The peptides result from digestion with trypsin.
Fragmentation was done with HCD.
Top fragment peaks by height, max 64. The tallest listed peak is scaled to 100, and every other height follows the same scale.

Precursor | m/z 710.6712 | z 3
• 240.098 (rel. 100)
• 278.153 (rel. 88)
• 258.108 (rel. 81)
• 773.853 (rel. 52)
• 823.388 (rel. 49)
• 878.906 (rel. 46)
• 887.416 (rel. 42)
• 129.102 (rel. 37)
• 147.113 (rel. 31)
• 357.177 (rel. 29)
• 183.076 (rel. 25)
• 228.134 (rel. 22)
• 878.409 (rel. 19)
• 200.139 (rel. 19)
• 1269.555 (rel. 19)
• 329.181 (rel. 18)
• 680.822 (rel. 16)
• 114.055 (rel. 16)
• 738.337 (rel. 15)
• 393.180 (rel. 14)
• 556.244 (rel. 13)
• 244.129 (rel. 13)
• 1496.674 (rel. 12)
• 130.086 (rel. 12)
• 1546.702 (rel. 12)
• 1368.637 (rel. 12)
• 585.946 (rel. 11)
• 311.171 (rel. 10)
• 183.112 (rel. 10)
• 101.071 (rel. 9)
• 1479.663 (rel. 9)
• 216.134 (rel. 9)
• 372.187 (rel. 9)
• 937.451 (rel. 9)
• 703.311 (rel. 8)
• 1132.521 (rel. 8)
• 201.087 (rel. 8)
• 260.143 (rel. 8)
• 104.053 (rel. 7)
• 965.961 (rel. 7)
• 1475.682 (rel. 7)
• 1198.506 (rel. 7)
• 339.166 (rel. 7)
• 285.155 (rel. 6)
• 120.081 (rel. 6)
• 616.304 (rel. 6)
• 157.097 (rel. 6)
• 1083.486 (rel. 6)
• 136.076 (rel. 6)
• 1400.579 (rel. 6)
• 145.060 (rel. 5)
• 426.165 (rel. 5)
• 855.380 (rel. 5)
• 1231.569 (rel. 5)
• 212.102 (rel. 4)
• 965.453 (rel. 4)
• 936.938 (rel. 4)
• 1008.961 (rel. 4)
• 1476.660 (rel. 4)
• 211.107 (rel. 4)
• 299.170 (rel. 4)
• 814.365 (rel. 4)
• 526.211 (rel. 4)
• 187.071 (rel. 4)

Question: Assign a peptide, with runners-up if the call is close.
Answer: (ac)-ASGVQVADEVC(cam)RIFYDMK [0.99]

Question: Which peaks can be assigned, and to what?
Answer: 101.071 immonium Q; 104.053 immonium M; 114.055 b(1)+; 120.081 immonium F; 129.102 y(1)-H2O+; 130.086 y(1)-NH3+; 136.076 immonium Y; 145.060 internal SG; 147.113 y(1)+; 157.097 internal GV; 183.076 b(2)-H2O+; 187.071 internal AD; 200.139 internal VQ-CO; 201.087 b(2)+; 228.134 internal VQ; 240.098 b(3)-H2O+; 244.129 internal SGV; 258.108 b(3)+; 260.143 y(2)-H2O+; 278.153 y(2)+; 285.155 internal GVQ; 299.170 internal QVA; 329.181 a(4)+; 339.166 b(4)-H2O+; 357.177 b(4)+; 372.187 internal SGVQ; 393.180 y(3)+; 426.165 internal FYD; 556.244 y(4)+; 616.304 y(9)++; 680.822 y(10)++; 703.311 y(5)+; 738.337 y(11)++; 773.853 y(12)++; 823.388 y(13)++; 878.409 y(14)-H2O++; 878.906 y(14)-NH3++; 887.416 y(14)++; 965.453 y(16)++; 965.961 y(16)++ iso1; 1132.521 y(8)+; 1546.702 y(12)+

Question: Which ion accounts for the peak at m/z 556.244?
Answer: m/z 556.244: y(4)+, the last 4 residues (YDMK), charge 1+.

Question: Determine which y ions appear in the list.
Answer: y1, y2, y3, y4, y5, y8, y9, y10, y11, y12, y13, y14 and y16.